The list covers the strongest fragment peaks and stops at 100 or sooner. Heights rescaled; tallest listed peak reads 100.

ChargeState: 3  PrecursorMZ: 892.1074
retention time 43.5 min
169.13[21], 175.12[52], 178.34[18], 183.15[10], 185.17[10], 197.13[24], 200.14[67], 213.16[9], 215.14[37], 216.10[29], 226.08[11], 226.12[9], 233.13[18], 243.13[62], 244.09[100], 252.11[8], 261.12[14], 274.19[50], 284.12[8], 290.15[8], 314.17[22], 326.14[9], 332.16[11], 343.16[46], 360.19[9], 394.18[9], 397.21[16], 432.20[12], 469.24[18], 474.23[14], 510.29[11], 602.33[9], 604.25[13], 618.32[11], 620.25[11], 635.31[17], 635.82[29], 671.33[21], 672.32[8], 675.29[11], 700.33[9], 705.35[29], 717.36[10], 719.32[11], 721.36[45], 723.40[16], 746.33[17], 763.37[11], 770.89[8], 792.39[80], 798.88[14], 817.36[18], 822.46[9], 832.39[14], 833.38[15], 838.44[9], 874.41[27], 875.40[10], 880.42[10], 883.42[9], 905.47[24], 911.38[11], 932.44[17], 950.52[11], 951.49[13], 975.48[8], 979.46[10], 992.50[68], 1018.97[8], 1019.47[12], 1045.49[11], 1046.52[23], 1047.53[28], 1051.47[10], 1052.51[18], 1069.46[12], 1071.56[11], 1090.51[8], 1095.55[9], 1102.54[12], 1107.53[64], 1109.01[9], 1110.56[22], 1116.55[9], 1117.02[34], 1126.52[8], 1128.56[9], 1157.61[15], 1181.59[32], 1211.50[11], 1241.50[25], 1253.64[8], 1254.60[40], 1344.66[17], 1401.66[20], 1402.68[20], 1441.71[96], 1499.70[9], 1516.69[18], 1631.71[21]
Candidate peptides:
- IEAKPVYNKDDFFDSLSSNTIDR (confidence 0.99)
Theoretical neutral mass: 2673.2922 Da; Error: +3.0 ppm; Backbone bonds with an ion: 17 of 22; Measured neutral mass: 2673.300 Da
Fragment matches: 175.12 is y1 | 290.15 is y2 | 618.32 is y5 | 705.35 is y6 | 792.39 is y7 | 905.47 is y8 | 992.50 is y9 | 1107.53 is y10 | 1254.60 is y11 | 1401.66 is y12 | 1516.69 is y13 | 1631.71 is y14 | 880.42 is y15^2 | 1018.97 is y17^2 | 1117.02 is y19^2 | 243.13 is b2 | 314.17 is b3 | 975.48 is y9-NH3 | 1090.51 is y10-NH3 | 215.14 is a2 | 360.19 is PVY internal | 474.23 is PVYN internal | 602.33 is PVYNK internal | 717.36 is PVYNKD internal | 1019.47 is y17^2 iso1 | 1402.68 is y12 iso1

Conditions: The sample was obtained from Arabidopsis thaliana. Label-free proteomics of Arabidopsis seedlings overexpressing AtYchF1 or AtRPS7 in their respective knockdown mutant backgrounds. Lines expressing interaction-deficient mutant forms are included to assess the functional significance of the YchF1–RPS7 interaction, with Columbia wild type as a control. Recorded for this sample: material: whole seedlings; time: 11 days old. Protein cleavage by trypsin. Acquisition: HCD on Orbitrap Fusion Lumos.